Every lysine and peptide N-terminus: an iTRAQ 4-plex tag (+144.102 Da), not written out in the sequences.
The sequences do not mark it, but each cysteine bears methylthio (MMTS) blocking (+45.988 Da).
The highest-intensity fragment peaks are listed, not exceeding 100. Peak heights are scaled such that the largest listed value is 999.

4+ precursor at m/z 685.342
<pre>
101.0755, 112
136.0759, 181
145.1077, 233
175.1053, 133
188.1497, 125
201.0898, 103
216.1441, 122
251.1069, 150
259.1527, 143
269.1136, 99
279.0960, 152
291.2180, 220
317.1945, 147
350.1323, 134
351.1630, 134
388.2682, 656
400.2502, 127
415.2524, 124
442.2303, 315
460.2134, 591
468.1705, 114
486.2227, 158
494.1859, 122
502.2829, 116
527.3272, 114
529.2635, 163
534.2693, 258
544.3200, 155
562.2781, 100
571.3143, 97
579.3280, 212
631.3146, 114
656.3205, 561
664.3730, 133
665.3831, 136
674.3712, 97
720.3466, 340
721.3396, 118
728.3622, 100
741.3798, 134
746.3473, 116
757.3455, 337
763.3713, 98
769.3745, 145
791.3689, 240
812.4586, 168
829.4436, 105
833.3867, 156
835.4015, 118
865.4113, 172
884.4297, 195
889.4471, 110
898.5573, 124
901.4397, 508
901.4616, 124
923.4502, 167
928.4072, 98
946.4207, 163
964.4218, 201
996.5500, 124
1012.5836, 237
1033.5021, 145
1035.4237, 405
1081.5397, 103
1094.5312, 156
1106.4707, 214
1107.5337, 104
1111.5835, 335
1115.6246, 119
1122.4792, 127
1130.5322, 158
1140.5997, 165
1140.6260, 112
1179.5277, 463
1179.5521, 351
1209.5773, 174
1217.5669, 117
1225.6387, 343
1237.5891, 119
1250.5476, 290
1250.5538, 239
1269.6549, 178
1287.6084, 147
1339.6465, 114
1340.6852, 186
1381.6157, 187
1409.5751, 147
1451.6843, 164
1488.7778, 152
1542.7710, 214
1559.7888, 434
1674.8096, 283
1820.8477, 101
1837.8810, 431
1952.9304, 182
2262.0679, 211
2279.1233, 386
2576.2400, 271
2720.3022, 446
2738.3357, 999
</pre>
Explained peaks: 291.2180 -> y1, 388.2682 -> y2, 415.2524 -> y5++, 579.3280 -> y8++, 1488.7778 -> y11, 1559.7888 -> y12, 1674.8096 -> y13, 1837.8810 -> y14, 1952.9304 -> y15, 1033.5021 -> y16++, 741.3798 -> y17+++, 2279.1233 -> y18, 216.1441 -> b1, 460.2134 -> b3, 901.4397 -> b7, 1179.5277 -> b9, 1250.5538 -> b10, 1381.6157 -> b11, 1012.5836 -> y7-NH3, 1140.6260 -> y8-NH3, 1269.6549 -> y9-NH3, 1340.6852 -> y10-NH3, 1542.7710 -> y12-NH3, 1820.8477 -> y14-NH3, 2262.0679 -> y18-NH3, 656.3205 -> b5-NH3, 884.4297 -> b7-NH3, 442.2303 -> b7-H2O++, 946.4207 -> b16-H2O++, 188.1497 -> a1, 317.1945 -> a2, 2738.3357 -> precursor, 279.0960 -> int(DY), 350.1323 -> int(YDA), 136.0759 -> imm Y, 145.1077 -> tag ion
Sequence: AEDGRIDYDAMAEQAERERPK (confidence 0.99)
PTMs: only the fixed ones | Intensity explained: 48% | Backbone bonds with an ion: 14 of 20 | Organism: Acidithiobacillus ferrooxidans

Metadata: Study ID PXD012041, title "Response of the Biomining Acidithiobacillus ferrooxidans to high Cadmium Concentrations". The sample was prepared from Acidithiobacillus ferrooxidans ATCC 53993. The study asks how the biomining acidophile Acidithiobacillus ferrooxidans ATCC 53993 copes with high cadmium concentrations. Cells grown without cadmium, cells adapted to 100 mM CdSO4 and cells given a 60 min shock in 75 mM CdSO4 were compared by iTRAQ 4-plex quantitative proteomics. The three labelled samples were pooled into one mix, which was injected three times as technical replicates. Sample conditions: strain: ATCC 53993; material: cells; itraq mix: control (114), adapted to 100 mM CdSO4 (115), 60 min shock in 75 mM CdSO4 (116). Digested with trypsin. The data come from TripleTOF 5600.